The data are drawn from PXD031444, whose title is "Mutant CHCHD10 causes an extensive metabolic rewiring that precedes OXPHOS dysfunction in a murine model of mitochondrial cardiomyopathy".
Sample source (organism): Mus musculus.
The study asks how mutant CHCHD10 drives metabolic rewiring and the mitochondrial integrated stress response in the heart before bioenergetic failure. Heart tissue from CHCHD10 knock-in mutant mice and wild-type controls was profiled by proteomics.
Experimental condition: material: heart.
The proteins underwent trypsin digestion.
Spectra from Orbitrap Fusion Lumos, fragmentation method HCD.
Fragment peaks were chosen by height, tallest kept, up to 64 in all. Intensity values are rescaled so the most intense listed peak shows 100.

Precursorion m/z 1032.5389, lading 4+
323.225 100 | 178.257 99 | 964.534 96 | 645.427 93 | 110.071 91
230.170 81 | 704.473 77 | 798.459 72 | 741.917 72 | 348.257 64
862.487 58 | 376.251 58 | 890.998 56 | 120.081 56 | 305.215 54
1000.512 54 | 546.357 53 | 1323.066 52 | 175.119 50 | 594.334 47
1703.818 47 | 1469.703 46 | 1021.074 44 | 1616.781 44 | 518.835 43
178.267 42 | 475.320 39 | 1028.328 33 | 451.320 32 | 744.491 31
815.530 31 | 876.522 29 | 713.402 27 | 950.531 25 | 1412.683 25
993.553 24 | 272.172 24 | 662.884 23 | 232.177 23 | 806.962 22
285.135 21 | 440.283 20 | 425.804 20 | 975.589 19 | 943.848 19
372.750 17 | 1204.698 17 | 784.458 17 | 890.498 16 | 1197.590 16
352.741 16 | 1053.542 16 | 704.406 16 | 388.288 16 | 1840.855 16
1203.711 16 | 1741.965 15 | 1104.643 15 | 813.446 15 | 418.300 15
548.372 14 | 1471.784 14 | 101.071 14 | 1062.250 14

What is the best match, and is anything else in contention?
(tmtpro)-K(tmtpro)LADQC(cam)TGLQGFLVFHSFGGGTGSGFTSLLMER (very strong, 99%)

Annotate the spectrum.
101.071 imm. Q; 110.071 imm. H; 120.081 imm. F; 175.119 y1; 305.215 tag ion; 425.804 b2^2+; 518.835 b4^2+; 662.884 b6^2+; 704.406 b7-H2O^2+; 713.402 b7^2+; 741.917 b8^2+; 798.459 b9^2+; 862.487 b10^2+; 890.998 b11^2+; 943.848 b21^3+; 964.534 b12^2+; 1021.074 b13^2+; 1053.542 y9; 1197.590 y11; 1412.683 y14; 1469.703 y15; 1616.781 y16; 1703.818 y17; 1840.855 y18

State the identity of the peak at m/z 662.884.
m/z 662.884 is labelled b6^2+, which refers to the first 6 residues (KLADQC), charge 2+.